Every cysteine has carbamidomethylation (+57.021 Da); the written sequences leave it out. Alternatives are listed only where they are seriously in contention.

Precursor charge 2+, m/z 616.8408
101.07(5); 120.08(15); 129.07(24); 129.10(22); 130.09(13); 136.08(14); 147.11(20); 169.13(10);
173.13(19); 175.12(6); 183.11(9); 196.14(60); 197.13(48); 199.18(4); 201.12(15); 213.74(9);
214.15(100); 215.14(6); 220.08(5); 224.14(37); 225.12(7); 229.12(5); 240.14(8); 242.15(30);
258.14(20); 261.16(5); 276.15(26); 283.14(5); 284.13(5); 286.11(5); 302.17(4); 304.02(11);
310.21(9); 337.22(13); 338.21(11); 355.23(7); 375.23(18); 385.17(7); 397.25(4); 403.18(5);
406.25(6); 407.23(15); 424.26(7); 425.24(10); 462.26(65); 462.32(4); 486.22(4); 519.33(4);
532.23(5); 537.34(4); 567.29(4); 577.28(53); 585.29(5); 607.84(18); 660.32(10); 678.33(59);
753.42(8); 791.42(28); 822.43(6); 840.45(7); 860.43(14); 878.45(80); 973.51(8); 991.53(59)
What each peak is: 147.11 -> y1 +K; 276.15 -> y2 +E; 375.23 -> y3 +V; 462.26 -> y4 +S; 577.28 -> y5 +N[Deamidated]; 678.33 -> y6 +T; 791.42 -> y7 +L; 878.45 -> y8 +S; 991.53 -> y9 +I; 242.15 -> b2 +QI; 355.23 -> b3 +I; 129.10 -> y1-H2O; 130.09 -> y1-NH3; 258.14 -> y2-H2O; 660.32 -> y6-H2O; 860.43 -> y8-H2O; 973.51 -> y9-H2O; 224.14 -> b2-H2O; 225.12 -> b2-NH3; 337.22 -> b3-H2O; 338.21 -> b3-NH3; 424.26 -> b4-H2O; 537.34 -> b5-H2O; 753.42 -> b7-H2O; 840.45 -> b8-H2O; 101.07 -> a1; 214.15 -> a2; 607.84 -> p-H2O^2+; 173.13 -> internal IS-CO; 183.11 -> internal IS-H2O; 197.13 -> internal LT-H2O; 201.12 -> internal IS; 215.14 -> internal LT; 229.12 -> internal VE; 302.17 -> internal SLT; 403.18 -> internal TN[Deamidated]SV
Leading candidate: QIISLTN[Deamidated]SVEK, 0.99
Modified residues: deamidation on N7
Error: +0.9 ppm
Bonds covered: 9 of 10
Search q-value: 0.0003
Protein: Glutamate-1-semialdehyde 2,1-aminomutase (hemL, A0AAI8MPN9)
Location: 100-110
Species: Helicobacter cinaedi
Precursor neutral mass: 1231.667 Da
Stretches of unproven order: Q1-I2

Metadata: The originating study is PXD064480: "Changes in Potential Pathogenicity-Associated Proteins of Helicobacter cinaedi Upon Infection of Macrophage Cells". Species: Helicobacter cinaedi CCUG 18818 = ATCC BAA-847. Bacterial cells lysed in SDS/urea, reduced with DTT, alkylated with iodoacetamide, trypsin digested, StageTip desalted; nanoLC on 50 cm C18 column, Q Exactive HF-X DDA top-15 HCD; Mascot and X! Tandem search. Experimental condition: strain: ATCC BAA-847. The protein sample was treated with trypsin for digestion.